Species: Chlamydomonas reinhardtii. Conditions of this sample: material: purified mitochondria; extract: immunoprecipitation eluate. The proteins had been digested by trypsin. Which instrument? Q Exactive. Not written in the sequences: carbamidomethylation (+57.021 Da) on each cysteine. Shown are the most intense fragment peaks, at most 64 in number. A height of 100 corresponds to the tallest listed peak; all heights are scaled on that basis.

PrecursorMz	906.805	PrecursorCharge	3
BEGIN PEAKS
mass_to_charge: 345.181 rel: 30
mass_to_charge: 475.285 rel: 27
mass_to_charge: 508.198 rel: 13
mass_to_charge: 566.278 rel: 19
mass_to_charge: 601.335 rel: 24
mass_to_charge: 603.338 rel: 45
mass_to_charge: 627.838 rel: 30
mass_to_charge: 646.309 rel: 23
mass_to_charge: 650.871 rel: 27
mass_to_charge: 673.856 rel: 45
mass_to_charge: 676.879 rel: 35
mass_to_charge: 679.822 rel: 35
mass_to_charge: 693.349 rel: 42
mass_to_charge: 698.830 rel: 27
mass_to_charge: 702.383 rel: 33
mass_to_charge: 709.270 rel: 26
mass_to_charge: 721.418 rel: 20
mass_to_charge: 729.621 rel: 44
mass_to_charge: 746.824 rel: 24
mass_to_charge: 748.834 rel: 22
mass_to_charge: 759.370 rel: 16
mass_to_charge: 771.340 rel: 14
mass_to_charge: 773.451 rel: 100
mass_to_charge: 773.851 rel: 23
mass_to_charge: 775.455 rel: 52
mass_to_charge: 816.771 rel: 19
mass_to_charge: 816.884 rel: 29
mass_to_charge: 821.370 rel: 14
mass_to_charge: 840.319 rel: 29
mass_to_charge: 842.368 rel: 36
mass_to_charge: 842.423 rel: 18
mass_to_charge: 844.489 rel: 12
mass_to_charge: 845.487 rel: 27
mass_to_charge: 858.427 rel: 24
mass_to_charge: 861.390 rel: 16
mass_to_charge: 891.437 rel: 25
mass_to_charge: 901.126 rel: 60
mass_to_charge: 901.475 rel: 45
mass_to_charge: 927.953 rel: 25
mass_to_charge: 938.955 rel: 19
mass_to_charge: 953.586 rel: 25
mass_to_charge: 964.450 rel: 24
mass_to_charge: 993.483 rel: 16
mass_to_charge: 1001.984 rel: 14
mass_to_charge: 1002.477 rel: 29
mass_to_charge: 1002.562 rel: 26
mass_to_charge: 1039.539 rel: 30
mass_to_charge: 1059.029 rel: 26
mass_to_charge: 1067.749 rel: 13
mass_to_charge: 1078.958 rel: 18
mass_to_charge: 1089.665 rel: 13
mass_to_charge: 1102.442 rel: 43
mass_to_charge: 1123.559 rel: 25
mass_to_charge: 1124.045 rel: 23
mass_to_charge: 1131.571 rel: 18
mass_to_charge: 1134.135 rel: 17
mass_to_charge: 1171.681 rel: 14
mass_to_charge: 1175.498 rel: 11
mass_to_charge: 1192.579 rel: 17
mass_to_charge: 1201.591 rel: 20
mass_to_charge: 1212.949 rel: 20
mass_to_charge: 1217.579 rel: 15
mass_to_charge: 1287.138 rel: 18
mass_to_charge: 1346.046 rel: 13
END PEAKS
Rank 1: SSVIAADKSGSGALTGDDLEAGLQSAGLK
Estimated probability: 0.90
Elemental formula: C113H192N32O45; Bond coverage: 10 of 28; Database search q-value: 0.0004; Residues the ladder does not order: S1-S11, G12-A13, L14-D17, L19-E20, S25-A26, G27-K29
Marked peaks: 475.285 = y5, 603.338 = y6, 773.451 = y8, 844.489 = y9, 601.335 = y12++, 858.427 = y18++, 1131.571 = b13, 566.278 = b13++, 759.370 = b17++, 816.884 = b18++, 1001.984 = b22++, 1201.591 = b26++, 842.423 = b9-NH3, 693.349 = b16-NH3++, 964.450 = b21-H2O++, 993.483 = b22-NH3++, 1192.579 = b26-H2O++, 901.126 = p-NH3+++, 1002.477 = b22++ M+1